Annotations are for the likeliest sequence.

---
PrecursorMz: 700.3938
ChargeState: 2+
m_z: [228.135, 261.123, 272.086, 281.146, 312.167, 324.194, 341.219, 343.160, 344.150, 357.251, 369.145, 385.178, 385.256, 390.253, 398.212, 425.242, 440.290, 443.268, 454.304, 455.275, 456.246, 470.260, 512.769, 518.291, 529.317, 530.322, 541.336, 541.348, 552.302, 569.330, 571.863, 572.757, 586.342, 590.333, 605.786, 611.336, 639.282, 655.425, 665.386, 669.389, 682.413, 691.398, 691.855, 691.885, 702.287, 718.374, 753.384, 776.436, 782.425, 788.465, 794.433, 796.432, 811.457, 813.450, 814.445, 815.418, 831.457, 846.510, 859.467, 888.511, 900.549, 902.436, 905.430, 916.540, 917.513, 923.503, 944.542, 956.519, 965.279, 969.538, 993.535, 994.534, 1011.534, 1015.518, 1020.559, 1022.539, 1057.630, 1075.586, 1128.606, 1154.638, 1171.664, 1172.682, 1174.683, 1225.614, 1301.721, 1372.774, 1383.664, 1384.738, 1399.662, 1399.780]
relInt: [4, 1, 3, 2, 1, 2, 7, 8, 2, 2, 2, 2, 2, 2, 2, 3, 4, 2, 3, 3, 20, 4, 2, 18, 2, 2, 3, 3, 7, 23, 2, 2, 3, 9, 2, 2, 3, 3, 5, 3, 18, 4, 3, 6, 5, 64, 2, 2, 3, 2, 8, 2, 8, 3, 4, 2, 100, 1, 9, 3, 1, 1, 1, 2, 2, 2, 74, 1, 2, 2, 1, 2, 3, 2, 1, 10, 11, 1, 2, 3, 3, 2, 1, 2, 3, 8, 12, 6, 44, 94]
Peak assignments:
518.291,y3 +EK[+86.0368]R
718.374,y5 +EA
831.457,y6 +L
944.542,y7 +L
1057.630,y8 +L
529.317,y8++
1171.664,y9 +N
586.342,y9++
343.160,b3 +VEN
456.246,b4 +L
569.330,b5 +L
682.413,b6 +L
811.457,b7 +E
1011.534,b9 +AE
813.450,y6-H2O
1154.638,y9-NH3
552.302,b5-NH3
665.386,b6-NH3
794.433,b7-NH3
993.535,b9-H2O
541.336,a5
691.885,precursor-NH3++
1399.780,precursor
228.135,internal NL
341.219,internal NLL
454.304,internal NLLL
470.260,internal ENLL
Rank 1: VENLLLEAEK[+86.0368]R [high, 90%]
PTMs: hydroxyisobutyrylation on K10
Molecular formula: C61H106N16O21
Calculated mass: 1398.7718 Da
Precursor error: +0.9 ppm
Bonds covered: 8 of 10
Taxon: Mus musculus

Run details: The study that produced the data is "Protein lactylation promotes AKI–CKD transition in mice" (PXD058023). Sampled organism(s): Mus musculus. The sample: material: kidney. The proteins had been digested by trypsin. Spectra were acquired on timsTOF Pro. Fragments with a clear isotope pattern were recalculated as singly charged ions.